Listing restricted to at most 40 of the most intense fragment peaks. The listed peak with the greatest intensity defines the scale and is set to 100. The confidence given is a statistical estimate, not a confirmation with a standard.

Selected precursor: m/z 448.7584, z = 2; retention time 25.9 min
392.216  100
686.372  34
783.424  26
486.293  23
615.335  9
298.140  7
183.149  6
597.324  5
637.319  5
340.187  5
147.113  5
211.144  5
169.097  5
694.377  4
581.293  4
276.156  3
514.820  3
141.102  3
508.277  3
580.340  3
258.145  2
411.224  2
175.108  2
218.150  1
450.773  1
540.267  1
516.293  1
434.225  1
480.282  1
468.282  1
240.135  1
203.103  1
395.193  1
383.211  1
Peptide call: LPAEPLEK (0.99)
Modified residues: none | Molecular formula: C41H69N9O13 | Calculated monoisotopic mass: 895.5015 Da | Cleavages seen: 7 of 7 | Protein: PMS1 protein homolog 1 (PMS1, P54277)
Interpreted peaks: 141.10 = int PA-CO, 147.11 = y1, 169.10 = int PA, 183.15 = a2, 211.14 = b2, 258.15 = y2-H2O, 276.16 = y2, 298.14 = int PAE, 340.19 = int EPL, 383.21 = y7-H2O++, 392.22 = y7++, 395.19 = int PAEP, 411.22 = b4, 468.28 = y4-H2O, 480.28 = a5, 486.29 = y4, 508.28 = b5, 597.32 = y5-H2O, 615.34 = y5, 637.32 = int PAEPLE, 686.37 = y6, 783.42 = y7

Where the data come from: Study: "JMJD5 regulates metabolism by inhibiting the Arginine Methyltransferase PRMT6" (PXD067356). The study's record names Homo sapiens and Mus musculus. PAC digest on HILIC beads (KingFisher) with trypsin; nanoLC on 25 cm Aurora C18 column, 70 min gradient; Orbitrap Fusion Lumos, DIA mode (45 windows). Recorded for this sample: genotype: JMJD5 wild type. Enzyme: trypsin. The mass spectrometer used was Orbitrap Fusion Lumos, with HCD as the fragmentation method.